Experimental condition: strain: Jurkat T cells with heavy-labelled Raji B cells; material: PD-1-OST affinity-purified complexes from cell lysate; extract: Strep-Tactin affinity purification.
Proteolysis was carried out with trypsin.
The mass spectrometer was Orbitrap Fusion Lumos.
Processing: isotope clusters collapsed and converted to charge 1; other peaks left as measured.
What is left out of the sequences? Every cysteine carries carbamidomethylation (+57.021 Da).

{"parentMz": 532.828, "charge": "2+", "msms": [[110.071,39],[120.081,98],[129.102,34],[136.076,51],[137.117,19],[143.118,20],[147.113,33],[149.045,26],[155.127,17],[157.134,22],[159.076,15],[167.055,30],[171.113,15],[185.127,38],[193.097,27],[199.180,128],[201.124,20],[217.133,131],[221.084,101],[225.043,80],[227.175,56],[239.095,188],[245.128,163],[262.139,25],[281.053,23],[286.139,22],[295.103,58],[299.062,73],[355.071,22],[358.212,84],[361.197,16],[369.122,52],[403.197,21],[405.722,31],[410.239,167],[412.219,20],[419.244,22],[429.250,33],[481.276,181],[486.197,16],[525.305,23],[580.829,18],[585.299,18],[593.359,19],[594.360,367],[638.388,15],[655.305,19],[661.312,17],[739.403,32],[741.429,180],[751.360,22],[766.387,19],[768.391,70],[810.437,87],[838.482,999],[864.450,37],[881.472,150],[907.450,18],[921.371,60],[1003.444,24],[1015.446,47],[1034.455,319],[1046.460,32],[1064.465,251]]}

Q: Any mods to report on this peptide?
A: Yes. Modification list: a heavy SILAC label on R10.

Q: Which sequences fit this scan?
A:
* LLPFLAPGAR(+10.01)	confident

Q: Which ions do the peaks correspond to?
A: imm(F) 120.081, y1+ 185.127, a2+ 199.180, int(PF-CO) 217.133, b2+ 227.175, int(PF) 245.128, int(LPF) 358.212, y4+ 410.239, int(PFLA) 429.250, y5+ 481.276, y6+ 594.360, y7+ 741.429, y8+ 838.482

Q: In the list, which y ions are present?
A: y1, y4, y5, y6, y7 and y8.

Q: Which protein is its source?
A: Protein HGH1 homolog (HGH1, Q9BTY7), residues 25 to 34.

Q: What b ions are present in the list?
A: b2.